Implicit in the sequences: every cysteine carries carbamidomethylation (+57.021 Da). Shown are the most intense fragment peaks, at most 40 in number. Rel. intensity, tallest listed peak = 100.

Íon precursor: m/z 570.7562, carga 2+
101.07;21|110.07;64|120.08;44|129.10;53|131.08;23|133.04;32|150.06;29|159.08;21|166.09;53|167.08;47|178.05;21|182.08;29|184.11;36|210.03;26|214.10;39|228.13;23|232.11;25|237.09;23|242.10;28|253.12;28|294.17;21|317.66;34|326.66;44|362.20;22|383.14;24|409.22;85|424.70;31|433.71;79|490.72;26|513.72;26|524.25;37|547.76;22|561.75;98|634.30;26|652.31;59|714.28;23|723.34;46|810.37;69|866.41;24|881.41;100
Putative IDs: {"QMASAQDARY": "99%"}
Mods: none
Precursor error: -4.5 ppm
Bond coverage: 7 of 9
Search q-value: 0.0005
Protein match: Ras-related protein Rab-3C (RAB3C, Q96E17)
Species: Homo sapiens
Termini: one end was not made by the enzyme
Residues the ladder does not order: Q1-M2, A8-R9
Assigned peaks: 182.08 [y1] | 409.22 [y3] | 524.25 [y4] | 652.31 [y5] | 723.34 [y6] | 810.37 [y7] | 881.41 [y8] | 317.66 [y5-H2O²⁺] | 242.10 [b2-H2O] | 714.28 [b7-H2O] | 101.07 [a1] | 232.11 [a2] | 561.75 [p-H2O²⁺] | 131.08 [int AS-CO] | 159.08 [int AS]

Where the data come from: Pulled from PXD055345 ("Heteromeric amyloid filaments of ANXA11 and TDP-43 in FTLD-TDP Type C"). Source organism: Homo sapiens. Experimental condition: material: prefrontal cortex, sarkosyl-insoluble filament extract; clinical group: FTLD-TDP type C; extract: sarkosyl-insoluble, chymotrypsin digest; fraction: 1. Proteins were cut into peptides with chymotrypsin. MS2 spectra: HCD, acquired on Q Exactive Plus.